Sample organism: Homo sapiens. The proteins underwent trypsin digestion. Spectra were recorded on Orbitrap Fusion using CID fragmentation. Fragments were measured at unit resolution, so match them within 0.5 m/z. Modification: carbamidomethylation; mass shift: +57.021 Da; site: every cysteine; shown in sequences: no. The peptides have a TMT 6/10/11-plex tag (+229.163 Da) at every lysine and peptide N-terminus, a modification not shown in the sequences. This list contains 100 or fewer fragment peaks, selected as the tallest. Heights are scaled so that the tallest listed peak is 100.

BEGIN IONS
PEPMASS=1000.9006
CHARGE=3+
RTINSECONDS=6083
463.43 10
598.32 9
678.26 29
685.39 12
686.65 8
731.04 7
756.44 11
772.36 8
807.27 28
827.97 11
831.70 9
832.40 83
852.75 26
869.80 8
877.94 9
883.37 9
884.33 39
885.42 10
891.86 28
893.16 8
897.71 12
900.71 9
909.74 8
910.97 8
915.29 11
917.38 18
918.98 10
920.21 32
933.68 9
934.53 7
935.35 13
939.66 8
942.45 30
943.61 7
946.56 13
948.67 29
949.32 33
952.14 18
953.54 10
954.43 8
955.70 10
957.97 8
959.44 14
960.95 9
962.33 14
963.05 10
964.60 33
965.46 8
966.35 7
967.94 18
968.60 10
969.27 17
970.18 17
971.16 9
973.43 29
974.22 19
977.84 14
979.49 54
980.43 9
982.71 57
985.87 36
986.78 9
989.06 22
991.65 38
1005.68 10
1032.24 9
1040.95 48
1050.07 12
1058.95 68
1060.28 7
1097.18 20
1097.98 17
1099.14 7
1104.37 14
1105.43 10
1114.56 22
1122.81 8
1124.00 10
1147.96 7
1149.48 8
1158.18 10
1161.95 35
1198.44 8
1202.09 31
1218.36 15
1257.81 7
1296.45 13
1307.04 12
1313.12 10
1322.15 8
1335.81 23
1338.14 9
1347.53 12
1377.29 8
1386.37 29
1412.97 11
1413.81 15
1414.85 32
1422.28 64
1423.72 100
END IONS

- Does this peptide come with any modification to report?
  Nope.

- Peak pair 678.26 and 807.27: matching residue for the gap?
  A difference of 129.01 is observed; it matches glutamate (E), residue mass 129.04.

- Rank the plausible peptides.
  TGPLSAQPSVEKENLAIESQSK
Conf.: near certain

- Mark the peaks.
  598.32: b4 | 678.26: y4 | 807.27: y5 | 884.33: b7 | 885.42: b7 M+1 | 891.86: b13 2+ | 917.38: y12 2+ | 920.21: y6 | 949.32: b14 2+ | 957.97: y13-H2O 2+ | 973.43: y7-H2O | 1005.68: b15 2+ | 1040.95: b16 2+ | 1058.95: y15 2+ | 1104.37: y8 | 1105.43: y8 M+1 | 1161.95: b18 2+ | 1202.09: y18 2+ | 1307.04: y20 2+ | 1313.12: b21 2+ | 1335.81: y21 2+ | 1347.53: y10

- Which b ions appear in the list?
  b4, b7, b13, b14, b15, b16, b18 and b21.